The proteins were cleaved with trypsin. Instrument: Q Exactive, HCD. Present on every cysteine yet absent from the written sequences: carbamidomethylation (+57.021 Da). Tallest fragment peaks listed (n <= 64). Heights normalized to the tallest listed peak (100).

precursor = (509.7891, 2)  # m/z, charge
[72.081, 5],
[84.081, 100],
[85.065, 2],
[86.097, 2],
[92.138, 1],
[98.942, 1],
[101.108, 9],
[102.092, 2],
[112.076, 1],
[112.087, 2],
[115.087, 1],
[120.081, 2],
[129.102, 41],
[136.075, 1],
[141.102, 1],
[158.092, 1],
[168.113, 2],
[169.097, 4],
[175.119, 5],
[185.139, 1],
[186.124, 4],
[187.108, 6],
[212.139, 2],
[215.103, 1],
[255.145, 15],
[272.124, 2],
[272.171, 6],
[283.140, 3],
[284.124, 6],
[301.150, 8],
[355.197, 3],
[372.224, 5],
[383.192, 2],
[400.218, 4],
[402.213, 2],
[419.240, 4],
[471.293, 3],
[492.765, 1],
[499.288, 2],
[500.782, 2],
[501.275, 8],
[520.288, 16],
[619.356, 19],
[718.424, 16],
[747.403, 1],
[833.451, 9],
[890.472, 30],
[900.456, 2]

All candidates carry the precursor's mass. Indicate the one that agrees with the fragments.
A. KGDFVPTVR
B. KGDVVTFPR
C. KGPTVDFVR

B, namely KGDVVTFPR. Series b and y, matched ions: 6 for A, 13 for B and 4 for C.

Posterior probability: 0.99
Assignments: 72.08: imm(V); 84.08: imm(K-NH3); 101.11: a1; 112.09: imm(R-NH3); 120.08: imm(F); 158.09: y1-NH3; 168.11: b2-H2O; 169.10: b2-NH3; 175.12: y1; 186.12: b2; 187.11: internal DV-CO; 215.10: internal DV; 255.15: y2-NH3; 272.12: internal GDV; 272.17: y2; 283.14: b3-H2O; 284.12: b3-NH3; 301.15: b3; 372.22: a4; 383.19: b4-NH3; 400.22: b4; 402.21: y3-NH3; 419.24: y3; 471.29: a5; 499.29: b5; 500.78: precursor-H2O 2+; 501.28: precursor-NH3 2+; 520.29: y4; 619.36: y5; 718.42: y6; 747.40: b7; 833.45: y7; 890.47: y8